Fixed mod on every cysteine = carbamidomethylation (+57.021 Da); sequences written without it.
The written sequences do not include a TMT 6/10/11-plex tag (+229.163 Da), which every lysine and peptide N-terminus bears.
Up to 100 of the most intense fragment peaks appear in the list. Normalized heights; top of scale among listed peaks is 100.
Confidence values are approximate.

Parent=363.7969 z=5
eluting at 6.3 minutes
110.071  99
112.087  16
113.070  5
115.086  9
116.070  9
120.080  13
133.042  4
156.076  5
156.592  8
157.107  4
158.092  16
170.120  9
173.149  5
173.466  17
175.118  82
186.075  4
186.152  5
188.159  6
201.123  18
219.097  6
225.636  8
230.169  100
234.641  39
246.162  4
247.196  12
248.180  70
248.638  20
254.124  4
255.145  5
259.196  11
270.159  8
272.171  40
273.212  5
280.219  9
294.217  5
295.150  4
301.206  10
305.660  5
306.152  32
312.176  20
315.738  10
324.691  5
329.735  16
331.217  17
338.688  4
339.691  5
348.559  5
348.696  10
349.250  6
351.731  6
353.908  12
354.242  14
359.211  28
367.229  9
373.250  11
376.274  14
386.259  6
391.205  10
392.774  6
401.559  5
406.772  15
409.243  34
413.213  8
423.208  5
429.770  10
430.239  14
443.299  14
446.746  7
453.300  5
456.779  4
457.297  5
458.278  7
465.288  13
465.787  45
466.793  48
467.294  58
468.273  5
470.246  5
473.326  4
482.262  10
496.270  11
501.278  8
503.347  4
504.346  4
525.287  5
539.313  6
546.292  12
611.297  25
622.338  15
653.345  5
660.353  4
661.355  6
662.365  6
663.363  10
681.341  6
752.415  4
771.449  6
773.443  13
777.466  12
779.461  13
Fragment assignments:
ion	m/z
H immonium	110.071
R-NH3 immonium	112.087
y2++	156.592
y1-H2O	157.107
y1-NH3	158.092
y1	175.118
tag ion	230.169
b2++	248.638
y2-NH3	295.150
b3++	306.152
y2	312.176
a1	331.217
b1	359.211
b5++	391.205
y7++	446.746
a2	468.273
y8++	482.262
b2	496.270
y4	525.287
y10++	546.292
b3	611.297
y5	622.338
y12++	660.353
Peptide: Q(+0.98)HDIGAANRPNVHR
Reliability: very strong
Elemental formula: C73[13C]4H124N27[15N]O23
Theoretical neutral mass: 1813.9499 Da
Error: -1.0 ppm
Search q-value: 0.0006

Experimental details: The sample derives from Thermochaetoides thermophila. The sample: strain: CGMCC 3.17990; material: mycelium; medium: CCM medium; time: 3 days growth; temperature: 30, 50 and 55 °C mixed in one TMT set; fraction: 12. Protease for the digest: trypsin. Tandem mass spectra were obtained on Q Exactive Plus by means of HCD fragmentation.